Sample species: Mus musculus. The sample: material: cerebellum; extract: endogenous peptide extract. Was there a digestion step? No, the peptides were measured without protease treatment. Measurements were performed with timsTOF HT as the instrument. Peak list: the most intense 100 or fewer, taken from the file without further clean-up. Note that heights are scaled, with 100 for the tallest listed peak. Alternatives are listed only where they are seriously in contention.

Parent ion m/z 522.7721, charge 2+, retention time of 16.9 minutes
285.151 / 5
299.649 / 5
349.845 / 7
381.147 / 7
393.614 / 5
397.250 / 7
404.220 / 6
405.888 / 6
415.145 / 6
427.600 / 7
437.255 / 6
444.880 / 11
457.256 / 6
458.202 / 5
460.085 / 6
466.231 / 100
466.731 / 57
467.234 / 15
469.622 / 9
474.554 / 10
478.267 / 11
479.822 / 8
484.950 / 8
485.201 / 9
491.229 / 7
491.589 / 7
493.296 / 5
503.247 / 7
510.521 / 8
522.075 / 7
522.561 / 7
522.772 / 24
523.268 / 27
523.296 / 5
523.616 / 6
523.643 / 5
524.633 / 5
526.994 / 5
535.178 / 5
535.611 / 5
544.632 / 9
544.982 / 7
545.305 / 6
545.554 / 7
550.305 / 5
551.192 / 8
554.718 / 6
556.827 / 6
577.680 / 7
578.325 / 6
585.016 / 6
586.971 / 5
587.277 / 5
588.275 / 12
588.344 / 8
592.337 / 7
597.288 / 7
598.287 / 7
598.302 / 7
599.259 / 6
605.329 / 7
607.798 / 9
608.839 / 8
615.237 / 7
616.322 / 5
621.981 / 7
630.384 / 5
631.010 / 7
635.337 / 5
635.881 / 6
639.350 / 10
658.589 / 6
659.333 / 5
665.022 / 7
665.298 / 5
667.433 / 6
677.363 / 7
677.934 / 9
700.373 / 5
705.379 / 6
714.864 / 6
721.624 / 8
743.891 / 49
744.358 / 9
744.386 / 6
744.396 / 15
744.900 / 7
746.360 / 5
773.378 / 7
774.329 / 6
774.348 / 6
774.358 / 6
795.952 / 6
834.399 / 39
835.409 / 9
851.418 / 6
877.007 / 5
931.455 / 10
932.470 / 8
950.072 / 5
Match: LPEEQFPKG - confident, 98%
PTMs: none
Precursor error: +0.8 ppm
Explained intensity: 28%
Backbone bonds with an ion: 4 of 8
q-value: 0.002
Taxon: Mus musculus
Measured neutral mass: 1043.530 Da
Residues the ladder does not order: E3-Q5, P7-G9
Annotated peaks:
- 834.399: y7
- 931.455: y8 +P
- 466.231: y8²⁺
- 597.288: b5
- 744.358: b6 +F
- 522.772: precursor²⁺
- 466.731: y8²⁺+i
- 467.234: y8²⁺+2i
- 835.409: y7+i